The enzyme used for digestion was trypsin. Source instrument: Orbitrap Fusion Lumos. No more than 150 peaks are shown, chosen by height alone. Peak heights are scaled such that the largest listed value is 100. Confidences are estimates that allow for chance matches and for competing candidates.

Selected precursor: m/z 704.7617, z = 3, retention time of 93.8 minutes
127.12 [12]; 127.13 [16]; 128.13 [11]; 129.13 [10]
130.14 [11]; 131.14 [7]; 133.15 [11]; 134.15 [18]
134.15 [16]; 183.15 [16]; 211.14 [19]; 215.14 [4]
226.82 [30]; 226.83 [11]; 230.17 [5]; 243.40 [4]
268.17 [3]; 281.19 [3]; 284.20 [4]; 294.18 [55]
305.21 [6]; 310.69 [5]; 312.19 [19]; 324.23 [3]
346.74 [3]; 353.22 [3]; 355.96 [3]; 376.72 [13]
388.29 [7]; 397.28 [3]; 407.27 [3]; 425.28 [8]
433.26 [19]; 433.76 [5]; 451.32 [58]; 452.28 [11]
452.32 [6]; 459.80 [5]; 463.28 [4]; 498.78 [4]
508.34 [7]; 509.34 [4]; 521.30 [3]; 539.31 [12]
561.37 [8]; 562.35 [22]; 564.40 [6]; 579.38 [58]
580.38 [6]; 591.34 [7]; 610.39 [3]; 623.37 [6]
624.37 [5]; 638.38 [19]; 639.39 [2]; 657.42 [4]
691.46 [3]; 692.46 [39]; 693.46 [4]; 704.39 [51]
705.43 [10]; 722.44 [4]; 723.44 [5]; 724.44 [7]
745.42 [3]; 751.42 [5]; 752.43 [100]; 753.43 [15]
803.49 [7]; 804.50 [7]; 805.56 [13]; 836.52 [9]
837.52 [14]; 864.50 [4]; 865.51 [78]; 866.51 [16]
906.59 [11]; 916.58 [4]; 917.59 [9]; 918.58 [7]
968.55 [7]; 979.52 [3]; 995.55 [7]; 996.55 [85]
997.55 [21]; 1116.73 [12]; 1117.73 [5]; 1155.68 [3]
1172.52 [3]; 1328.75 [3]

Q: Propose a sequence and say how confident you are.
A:
1. [TMTpro]-FSVNLMPLTLLQK[TMTpro] (0.99)

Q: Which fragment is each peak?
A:
- 752.43: b4
- 996.55: b6
- 865.51: b5
- 579.38: y2
- 451.32: y1
- 294.18: int(PLT-18)
- 692.46: y3
- 562.35: y2-17
- 997.55: b6 13C
- 211.14: int(PL)
- 312.19: int(PLT)
- 638.38: b3
- 134.15: tag reporter
- 866.51: b5 13C
- 134.15: tag reporter
- 127.13: tag reporter
- 183.15: int(PL-28)
- 753.43: b4 13C
- 837.52: a5
- 127.12: tag reporter
- 539.31: b2
- 1116.73: y7
- 906.59: y5
- 452.28: b1
- 130.14: tag reporter
- 128.13: tag reporter
- 133.15: tag reporter
- 129.13: tag reporter
- 561.37: y2-18
- 425.28: int(PLTL)
- 968.55: a6
- 131.14: tag reporter
- 305.21: cleaved tag
- 580.38: y2 13C
- 452.32: y1 13C
- 1117.73: y7 13C
- 693.46: y3 13C
- 215.14: int(LT)
- 979.52: b6-17
- 521.30: b2-18
- 346.74: y3^2+
- 610.39: a3
- 639.39: b3 13C
Probable second peptide in the scan: [TMTpro]-ASQLVLPLFLVDGK[TMTpro] (3+), giving b2 463.28, y2 508.34, b3 591.34, y3 623.37, y4 722.44, b5 803.49, b6 916.58